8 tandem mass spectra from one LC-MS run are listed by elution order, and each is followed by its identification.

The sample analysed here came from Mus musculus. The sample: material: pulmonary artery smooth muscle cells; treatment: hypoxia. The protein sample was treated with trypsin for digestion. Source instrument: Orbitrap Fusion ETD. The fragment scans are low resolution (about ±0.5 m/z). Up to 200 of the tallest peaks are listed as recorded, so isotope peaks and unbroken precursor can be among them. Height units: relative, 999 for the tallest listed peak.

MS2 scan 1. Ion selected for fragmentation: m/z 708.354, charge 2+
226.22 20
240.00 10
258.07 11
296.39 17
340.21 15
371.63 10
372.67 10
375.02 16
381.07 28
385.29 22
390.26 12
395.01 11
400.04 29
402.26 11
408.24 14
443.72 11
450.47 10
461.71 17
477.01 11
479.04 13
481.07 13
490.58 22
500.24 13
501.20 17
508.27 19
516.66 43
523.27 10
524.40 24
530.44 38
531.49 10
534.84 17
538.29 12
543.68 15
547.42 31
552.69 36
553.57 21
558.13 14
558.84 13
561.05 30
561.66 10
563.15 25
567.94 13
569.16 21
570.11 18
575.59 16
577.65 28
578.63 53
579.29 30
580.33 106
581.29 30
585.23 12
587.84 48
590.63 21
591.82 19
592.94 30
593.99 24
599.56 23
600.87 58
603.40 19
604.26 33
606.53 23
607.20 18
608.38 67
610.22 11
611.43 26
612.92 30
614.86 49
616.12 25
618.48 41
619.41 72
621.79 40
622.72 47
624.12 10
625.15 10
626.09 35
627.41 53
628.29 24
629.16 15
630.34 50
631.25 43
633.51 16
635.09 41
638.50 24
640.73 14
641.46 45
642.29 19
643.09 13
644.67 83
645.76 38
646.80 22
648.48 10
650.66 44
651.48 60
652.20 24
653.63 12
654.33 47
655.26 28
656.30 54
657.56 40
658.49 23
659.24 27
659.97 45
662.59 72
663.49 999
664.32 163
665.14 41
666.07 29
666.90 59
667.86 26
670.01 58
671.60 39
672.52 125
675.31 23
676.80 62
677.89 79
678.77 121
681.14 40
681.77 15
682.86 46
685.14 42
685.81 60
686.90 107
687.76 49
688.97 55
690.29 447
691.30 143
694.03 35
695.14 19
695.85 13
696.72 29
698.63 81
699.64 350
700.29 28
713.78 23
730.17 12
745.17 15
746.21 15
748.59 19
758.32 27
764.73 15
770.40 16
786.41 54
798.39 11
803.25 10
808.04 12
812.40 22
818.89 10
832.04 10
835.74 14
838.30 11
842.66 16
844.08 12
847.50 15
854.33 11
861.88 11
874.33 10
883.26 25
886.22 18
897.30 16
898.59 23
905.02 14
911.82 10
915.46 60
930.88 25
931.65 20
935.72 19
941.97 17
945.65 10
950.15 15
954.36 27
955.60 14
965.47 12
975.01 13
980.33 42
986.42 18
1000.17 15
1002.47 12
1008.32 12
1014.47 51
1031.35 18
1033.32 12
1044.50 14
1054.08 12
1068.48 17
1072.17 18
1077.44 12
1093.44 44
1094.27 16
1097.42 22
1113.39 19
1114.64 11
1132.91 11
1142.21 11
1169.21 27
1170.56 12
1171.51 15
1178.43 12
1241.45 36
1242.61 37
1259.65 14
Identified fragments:
- 530.44: y4
- 531.49: y4 isotope
- 630.34: b5
- 699.64: prec-H2O^2+
- 758.32: b6
- 786.41: y7
- 915.46: y8
- 1014.47: b9
- 1241.45: b11
Top hit: SRQEEQGAQVQR
ID confidence: fairly high, 90%
Taxon: Mus musculus

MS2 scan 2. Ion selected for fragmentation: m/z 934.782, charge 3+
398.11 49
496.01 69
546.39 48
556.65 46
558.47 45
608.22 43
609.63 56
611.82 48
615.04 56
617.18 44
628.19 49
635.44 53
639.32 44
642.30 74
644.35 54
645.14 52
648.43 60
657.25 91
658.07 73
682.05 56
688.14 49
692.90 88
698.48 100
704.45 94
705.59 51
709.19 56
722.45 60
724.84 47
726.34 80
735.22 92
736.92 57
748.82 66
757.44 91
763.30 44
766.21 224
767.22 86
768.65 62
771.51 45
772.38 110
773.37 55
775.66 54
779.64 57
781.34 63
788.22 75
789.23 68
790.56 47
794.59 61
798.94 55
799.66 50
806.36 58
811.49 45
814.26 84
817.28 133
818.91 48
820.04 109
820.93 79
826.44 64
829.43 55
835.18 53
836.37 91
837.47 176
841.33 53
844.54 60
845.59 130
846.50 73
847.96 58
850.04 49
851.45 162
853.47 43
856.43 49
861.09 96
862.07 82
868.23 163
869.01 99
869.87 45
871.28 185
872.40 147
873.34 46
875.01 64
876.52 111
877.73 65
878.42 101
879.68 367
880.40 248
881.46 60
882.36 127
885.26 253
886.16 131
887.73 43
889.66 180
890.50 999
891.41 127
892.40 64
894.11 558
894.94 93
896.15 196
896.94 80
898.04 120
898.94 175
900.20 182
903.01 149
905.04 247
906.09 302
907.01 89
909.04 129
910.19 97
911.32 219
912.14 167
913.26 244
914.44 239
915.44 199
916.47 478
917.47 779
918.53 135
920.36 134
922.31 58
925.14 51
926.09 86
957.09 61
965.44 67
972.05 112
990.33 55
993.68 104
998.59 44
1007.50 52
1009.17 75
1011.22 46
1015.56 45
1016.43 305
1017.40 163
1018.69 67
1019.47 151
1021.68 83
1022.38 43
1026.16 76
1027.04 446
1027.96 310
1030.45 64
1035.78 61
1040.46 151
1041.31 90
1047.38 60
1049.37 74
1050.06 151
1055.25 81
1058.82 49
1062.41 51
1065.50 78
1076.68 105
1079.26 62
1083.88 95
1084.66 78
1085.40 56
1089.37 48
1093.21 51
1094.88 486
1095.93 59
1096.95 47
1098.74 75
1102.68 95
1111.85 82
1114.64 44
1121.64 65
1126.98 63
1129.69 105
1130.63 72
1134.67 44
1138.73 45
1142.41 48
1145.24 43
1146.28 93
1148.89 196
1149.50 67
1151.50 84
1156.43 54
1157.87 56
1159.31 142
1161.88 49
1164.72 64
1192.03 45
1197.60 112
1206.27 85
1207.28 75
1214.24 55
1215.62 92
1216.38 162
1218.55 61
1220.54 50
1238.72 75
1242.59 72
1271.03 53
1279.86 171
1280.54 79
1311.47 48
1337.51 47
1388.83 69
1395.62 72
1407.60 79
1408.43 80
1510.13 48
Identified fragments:
- 698.48: y13^2+
- 704.45: b12^2+
- 766.21: b6
- 767.22: b6 isotope
- 837.47: b14^2+
- 871.28: y16^2+
- 894.11: b15^2+
- 916.47: b8-H2O
- 917.47: b8-NH3
- 918.53: b8-NH3 isotope
- 1016.43: y10
- 1017.40: y10 isotope
- 1062.41: b9
- 1083.88: y20^2+ or b19-H2O^2+
- 1129.69: y11
- 1130.63: y11 isotope
- 1215.62: b22^2+
- 1279.86: b23^2+
- 1395.62: y13
- 1407.60: b12
- 1408.43: b12 isotope
Top hit: YRDMAEPAKETDHEIPTISGSTKPE
ID confidence: fairly high, 90%
Taxon: Mus musculus

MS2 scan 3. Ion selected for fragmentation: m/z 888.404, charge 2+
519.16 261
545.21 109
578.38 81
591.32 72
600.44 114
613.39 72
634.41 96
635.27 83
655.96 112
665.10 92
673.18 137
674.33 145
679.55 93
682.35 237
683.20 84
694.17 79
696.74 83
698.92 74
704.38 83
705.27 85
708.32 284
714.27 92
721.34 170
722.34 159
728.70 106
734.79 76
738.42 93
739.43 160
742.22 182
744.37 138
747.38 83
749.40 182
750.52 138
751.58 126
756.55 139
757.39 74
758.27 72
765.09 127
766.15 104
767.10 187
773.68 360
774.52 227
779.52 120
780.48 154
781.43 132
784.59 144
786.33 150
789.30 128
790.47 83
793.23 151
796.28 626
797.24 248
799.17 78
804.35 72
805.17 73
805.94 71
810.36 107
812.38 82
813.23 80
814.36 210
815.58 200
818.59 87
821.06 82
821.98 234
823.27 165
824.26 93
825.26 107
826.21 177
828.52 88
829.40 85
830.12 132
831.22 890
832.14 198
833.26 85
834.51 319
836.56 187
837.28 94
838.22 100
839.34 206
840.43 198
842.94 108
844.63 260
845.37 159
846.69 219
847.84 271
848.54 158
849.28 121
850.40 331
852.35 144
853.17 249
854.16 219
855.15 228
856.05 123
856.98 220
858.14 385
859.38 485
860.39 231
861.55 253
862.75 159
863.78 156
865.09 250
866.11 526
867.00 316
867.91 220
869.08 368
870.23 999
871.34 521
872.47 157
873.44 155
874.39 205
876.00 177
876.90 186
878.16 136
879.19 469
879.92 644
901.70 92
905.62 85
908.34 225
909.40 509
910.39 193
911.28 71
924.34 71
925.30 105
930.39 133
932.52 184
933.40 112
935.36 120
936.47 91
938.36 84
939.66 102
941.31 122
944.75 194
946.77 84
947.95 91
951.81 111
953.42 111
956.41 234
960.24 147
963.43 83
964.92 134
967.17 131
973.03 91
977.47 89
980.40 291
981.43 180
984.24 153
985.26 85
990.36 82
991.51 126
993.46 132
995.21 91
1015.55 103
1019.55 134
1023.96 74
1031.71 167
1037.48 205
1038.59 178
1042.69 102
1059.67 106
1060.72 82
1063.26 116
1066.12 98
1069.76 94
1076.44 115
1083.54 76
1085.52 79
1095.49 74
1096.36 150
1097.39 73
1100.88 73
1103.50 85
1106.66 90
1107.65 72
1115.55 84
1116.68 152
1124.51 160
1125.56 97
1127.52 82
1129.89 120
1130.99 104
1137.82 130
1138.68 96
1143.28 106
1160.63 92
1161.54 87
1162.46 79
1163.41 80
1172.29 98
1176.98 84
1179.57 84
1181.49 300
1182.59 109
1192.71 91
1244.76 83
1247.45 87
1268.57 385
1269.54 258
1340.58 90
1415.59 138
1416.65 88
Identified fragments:
- 519.16: y4
- 591.32: y10^2+
- 773.68: y13^2+
- 796.28: y6
- 797.24: y6 isotope
- 831.22: y14^2+
- 849.28: b8-H2O
- 879.19: prec-H2O^2+
- 909.40: y7
- 910.39: y7 isotope
- 980.40: b9
- 981.43: b9 isotope
- 1037.48: y8
- 1076.44: b10-H2O
- 1124.51: y9
- 1125.56: y9 isotope
- 1181.49: y10
- 1182.59: y10 isotope
- 1268.57: y11
- 1269.54: y11 isotope
- 1415.59: y12
- 1416.65: y12 isotope
Top hit: DNMFSGSKINYTENR
ID confidence: high, 99%

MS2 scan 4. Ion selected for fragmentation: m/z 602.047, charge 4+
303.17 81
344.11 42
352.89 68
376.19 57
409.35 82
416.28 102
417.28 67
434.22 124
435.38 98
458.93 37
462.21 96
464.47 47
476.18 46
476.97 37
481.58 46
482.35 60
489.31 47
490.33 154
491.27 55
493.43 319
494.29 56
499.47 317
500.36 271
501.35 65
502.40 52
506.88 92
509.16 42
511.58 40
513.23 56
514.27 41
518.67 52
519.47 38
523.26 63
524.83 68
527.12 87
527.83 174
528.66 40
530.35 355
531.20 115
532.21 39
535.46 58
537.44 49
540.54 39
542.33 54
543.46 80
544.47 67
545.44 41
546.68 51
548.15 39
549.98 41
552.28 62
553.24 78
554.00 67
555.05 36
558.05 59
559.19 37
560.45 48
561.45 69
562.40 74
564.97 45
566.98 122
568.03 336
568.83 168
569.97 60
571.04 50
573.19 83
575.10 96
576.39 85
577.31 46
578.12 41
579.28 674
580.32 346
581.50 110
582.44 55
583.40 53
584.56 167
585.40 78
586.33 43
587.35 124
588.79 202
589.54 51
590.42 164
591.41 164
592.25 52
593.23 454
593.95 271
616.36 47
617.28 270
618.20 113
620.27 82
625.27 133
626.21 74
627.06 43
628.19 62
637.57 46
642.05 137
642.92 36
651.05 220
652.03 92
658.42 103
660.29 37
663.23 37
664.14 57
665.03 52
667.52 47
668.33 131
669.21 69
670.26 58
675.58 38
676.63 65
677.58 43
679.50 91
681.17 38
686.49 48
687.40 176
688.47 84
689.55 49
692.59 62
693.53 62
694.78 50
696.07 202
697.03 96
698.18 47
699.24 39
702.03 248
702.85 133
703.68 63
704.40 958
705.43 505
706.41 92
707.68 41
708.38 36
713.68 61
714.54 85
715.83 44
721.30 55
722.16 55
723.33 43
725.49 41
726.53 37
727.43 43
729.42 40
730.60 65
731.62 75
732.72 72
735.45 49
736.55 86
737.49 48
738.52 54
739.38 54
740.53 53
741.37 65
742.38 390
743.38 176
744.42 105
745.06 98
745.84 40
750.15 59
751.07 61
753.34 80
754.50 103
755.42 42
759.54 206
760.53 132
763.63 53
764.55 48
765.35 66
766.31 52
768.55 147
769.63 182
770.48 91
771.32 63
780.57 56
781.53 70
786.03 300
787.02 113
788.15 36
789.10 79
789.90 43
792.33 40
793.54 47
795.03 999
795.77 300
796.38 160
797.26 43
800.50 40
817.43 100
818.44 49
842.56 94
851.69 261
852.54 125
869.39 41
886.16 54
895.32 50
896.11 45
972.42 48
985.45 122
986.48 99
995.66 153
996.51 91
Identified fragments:
- 303.17: y2
- 416.28: y3
- 499.47: b9^2+
- 527.83: b10^2+
- 530.35: y4
- 531.20: y4 isotope
- 617.28: y5
- 618.20: y5 isotope
- 651.05: b12^2+
- 679.50: b13^2+
- 704.40: y6
- 705.43: y6 isotope
- 759.54: b14^2+
- 786.03: b15-H2O^2+
- 795.03: b15^2+
- 817.43: y7
- 818.44: y7 isotope
- 851.69: b16^2+
- 995.66: b19^2+ or y19-H2O^2+
Top hit: FLHDPSATQGFVGC[Carbamidomethyl]ALSSNIQR
ID confidence: high, 99%

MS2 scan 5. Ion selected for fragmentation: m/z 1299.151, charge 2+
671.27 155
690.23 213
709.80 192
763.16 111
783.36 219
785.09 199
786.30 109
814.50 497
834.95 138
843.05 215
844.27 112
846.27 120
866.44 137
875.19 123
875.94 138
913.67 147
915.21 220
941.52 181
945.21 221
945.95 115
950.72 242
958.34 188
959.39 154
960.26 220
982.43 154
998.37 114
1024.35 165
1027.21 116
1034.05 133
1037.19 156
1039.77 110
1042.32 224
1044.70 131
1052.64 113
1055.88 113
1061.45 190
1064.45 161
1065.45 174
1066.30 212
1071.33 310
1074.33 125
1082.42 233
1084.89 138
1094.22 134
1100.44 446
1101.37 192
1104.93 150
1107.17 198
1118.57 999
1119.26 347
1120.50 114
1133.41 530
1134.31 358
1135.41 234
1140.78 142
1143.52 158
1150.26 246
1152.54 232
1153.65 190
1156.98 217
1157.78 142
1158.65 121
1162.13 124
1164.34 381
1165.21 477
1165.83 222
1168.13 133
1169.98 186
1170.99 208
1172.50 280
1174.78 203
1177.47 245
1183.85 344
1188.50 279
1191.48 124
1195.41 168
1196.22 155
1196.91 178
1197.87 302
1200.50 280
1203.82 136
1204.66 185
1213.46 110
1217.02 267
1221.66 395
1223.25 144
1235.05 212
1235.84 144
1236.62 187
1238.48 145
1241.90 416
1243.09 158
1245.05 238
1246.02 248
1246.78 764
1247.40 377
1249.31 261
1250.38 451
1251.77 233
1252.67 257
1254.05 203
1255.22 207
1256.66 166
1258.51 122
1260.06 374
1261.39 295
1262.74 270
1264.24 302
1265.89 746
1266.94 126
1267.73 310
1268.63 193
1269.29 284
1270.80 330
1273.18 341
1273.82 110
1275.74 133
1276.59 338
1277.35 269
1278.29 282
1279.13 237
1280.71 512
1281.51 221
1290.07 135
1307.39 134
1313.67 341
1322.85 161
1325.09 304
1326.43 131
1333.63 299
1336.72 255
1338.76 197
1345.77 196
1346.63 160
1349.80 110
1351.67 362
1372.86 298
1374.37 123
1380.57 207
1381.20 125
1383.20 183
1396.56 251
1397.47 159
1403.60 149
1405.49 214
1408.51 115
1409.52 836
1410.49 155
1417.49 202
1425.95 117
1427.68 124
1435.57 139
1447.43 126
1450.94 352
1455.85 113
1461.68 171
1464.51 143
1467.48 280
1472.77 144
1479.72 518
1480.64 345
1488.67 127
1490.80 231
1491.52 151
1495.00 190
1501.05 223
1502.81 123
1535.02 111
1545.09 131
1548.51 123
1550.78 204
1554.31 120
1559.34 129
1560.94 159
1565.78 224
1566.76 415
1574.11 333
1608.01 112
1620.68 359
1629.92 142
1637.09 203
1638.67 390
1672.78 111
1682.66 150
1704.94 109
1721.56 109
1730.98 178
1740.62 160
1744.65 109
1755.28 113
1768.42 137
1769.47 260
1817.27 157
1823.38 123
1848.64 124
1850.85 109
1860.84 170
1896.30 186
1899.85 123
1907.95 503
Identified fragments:
- 690.23: y6
- 1118.57: y10
- 1188.50: b10
- 1246.78: y11
- 1333.63: b11-H2O
- 1351.67: b11
- 1409.52: y12
- 1410.49: y12 isotope
- 1479.72: b12
- 1480.64: b12 isotope
- 1638.67: y14
- 1907.95: b16
Top hit: LITLEEEMTKYKPESDELTAEK
ID confidence: fairly high, 90%
Taxon: Mus musculus

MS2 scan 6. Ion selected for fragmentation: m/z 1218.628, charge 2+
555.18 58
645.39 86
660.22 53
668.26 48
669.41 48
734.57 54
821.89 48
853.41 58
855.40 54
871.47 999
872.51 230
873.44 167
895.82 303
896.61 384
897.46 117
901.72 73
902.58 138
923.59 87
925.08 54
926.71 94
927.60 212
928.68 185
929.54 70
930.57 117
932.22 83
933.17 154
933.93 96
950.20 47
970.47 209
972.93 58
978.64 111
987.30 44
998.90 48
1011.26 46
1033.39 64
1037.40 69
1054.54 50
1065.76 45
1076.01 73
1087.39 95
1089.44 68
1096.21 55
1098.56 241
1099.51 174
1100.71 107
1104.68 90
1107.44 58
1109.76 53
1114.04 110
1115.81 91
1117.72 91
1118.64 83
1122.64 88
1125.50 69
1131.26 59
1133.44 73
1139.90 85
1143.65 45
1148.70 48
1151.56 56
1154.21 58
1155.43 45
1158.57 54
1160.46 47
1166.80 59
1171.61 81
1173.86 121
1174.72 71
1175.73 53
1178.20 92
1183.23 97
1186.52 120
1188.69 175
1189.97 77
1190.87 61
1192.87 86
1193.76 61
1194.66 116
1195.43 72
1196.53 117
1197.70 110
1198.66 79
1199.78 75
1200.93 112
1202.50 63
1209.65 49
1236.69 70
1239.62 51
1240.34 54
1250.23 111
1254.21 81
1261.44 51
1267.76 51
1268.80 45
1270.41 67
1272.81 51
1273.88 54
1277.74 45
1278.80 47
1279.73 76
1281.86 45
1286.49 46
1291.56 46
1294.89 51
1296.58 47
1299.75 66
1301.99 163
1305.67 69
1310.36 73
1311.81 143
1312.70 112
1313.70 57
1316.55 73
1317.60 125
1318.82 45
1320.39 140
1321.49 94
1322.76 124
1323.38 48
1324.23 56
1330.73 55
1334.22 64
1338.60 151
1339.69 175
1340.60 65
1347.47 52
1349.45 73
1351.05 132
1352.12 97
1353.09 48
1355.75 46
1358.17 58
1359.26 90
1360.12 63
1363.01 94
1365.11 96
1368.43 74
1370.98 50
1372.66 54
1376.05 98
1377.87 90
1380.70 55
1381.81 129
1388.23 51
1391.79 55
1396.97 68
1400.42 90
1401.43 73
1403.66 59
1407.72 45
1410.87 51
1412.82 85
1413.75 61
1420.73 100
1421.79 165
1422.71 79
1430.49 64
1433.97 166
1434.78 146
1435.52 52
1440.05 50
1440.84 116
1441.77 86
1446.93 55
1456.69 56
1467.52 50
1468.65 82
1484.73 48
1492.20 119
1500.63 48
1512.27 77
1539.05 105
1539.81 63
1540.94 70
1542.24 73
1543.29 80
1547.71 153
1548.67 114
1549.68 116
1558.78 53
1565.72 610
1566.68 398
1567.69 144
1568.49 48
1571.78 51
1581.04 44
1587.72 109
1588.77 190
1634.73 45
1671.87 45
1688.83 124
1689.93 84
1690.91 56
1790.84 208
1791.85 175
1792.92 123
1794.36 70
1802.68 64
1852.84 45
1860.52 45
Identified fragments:
- 645.39: y6
- 853.41: y8-H2O
- 871.47: y8
- 872.51: y8 isotope
- 896.61: b16^2+
- 970.47: y9
- 1098.56: y10
- 1099.51: y10 isotope
- 1107.44: b10-H2O
- 1125.50: b10
- 1183.23: y21^2+
- 1197.70: y11
- 1198.66: y11 isotope
- 1311.81: y12
- 1312.70: y12 isotope
- 1338.60: b12
- 1440.84: y13
- 1441.77: y13 isotope
- 1547.71: b14-H2O
- 1565.72: b14
- 1566.68: b14 isotope
- 1587.72: y14
- 1671.87: y15-NH3
- 1688.83: y15
- 1689.93: y15 isotope
Top hit: ASSTC[Carbamidomethyl]QLTFENVKVPETNILGK
ID confidence: high, 99%
Taxon: Mus musculus

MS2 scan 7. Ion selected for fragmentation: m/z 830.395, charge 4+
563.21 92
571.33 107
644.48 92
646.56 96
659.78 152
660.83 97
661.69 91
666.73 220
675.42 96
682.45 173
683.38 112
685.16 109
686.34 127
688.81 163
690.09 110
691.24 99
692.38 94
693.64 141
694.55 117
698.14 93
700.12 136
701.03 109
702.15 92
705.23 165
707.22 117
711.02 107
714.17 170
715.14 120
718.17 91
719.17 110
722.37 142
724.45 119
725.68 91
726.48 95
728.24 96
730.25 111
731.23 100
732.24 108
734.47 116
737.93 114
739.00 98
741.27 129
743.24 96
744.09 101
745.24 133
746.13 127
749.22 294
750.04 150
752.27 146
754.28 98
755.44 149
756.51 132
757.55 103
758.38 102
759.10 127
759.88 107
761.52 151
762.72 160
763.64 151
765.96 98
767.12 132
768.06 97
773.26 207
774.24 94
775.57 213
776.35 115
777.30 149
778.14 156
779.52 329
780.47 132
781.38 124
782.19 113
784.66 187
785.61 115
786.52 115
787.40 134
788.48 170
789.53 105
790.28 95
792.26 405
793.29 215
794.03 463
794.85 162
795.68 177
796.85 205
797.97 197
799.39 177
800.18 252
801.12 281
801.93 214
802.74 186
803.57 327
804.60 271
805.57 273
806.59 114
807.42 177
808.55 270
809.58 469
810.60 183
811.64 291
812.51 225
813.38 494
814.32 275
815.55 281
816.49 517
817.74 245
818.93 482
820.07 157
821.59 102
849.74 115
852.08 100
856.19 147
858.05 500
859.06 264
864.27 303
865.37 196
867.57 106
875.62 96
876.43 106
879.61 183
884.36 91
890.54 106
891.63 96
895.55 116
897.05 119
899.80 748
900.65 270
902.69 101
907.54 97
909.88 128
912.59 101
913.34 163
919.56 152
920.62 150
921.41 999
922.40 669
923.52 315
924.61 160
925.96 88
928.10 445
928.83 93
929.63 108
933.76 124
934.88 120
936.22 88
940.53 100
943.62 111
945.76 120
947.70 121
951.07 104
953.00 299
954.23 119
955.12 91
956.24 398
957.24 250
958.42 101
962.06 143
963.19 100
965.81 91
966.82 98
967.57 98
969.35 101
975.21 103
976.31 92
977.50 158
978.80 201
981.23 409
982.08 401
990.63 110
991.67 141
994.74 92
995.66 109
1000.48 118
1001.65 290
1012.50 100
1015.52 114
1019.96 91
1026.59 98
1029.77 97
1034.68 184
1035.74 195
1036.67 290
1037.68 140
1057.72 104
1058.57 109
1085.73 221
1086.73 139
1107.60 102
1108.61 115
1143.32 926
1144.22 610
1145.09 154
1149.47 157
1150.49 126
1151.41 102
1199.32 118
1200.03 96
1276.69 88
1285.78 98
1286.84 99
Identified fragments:
- 563.21: y5
- 749.22: y6
- 750.04: y6 isotope
- 858.05: b16^2+
- 864.27: y7
- 865.37: y7 isotope
- 921.41: y8
- 922.40: y8 isotope
- 956.24: b18^2+
- 1143.32: b21^2+
- 1149.47: y10
- 1150.49: y10 isotope
Top hit: TNSDLVSLAKEC[Carbamidomethyl]PGIEPVC[Carbamidomethyl]VDLGDWDATEK
ID confidence: fairly high, 90%
Taxon: Mus musculus

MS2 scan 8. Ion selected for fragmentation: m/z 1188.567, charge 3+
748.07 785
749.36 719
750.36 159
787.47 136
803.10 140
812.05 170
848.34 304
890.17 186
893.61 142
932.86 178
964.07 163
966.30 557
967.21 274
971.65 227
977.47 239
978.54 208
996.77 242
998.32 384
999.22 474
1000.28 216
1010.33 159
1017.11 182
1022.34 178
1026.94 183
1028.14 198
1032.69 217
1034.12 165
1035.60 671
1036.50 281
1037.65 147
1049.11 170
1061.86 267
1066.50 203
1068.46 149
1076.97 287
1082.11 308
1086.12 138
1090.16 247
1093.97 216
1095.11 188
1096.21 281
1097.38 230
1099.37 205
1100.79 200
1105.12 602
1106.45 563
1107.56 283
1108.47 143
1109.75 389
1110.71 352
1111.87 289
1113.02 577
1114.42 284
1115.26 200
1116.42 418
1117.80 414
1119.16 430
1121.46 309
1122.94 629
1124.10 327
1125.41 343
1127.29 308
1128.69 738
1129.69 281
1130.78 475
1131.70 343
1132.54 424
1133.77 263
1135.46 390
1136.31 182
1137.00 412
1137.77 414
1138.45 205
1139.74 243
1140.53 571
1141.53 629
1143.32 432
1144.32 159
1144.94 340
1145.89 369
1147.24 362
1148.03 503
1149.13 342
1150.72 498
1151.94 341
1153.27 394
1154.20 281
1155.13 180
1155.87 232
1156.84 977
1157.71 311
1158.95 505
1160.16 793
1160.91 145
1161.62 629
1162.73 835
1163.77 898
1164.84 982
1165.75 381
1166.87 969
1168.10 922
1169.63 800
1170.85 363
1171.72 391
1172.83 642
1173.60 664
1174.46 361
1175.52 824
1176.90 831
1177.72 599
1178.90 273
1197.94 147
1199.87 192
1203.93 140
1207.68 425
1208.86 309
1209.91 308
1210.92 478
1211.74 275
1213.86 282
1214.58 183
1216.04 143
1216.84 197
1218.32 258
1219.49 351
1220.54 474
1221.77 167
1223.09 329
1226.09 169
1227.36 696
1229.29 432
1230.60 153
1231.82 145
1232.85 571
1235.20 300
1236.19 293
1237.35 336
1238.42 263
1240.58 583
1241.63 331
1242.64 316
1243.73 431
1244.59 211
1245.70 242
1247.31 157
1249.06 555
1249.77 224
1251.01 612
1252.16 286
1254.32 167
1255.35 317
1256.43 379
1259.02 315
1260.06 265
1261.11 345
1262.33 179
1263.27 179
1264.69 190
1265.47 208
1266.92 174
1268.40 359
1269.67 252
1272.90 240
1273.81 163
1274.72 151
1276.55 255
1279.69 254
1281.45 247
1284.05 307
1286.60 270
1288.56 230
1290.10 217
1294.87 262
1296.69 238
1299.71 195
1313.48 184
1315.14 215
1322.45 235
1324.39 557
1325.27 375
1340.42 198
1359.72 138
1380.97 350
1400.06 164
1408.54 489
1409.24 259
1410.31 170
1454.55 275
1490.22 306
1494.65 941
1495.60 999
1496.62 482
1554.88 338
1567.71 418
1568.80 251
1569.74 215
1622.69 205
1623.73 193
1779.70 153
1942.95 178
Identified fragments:
- 749.36: y6
- 750.36: y6 isotope
- 848.34: y7
- 890.17: b16^2+
- 971.65: b17^2+
- 977.47: y8
- 1035.60: b18^2+
- 1135.46: y18^2+
- 1268.40: y10
- 1324.39: y21^2+
- 1380.97: y22^2+
- 1494.65: y12
- 1495.60: y12 isotope
- 1622.69: y13
- 1623.73: y13 isotope
Top hit: AANSLEAFIFETQDKLYQPEYQEVSTEEQR
ID confidence: fairly high, 90%
Taxon: Mus musculus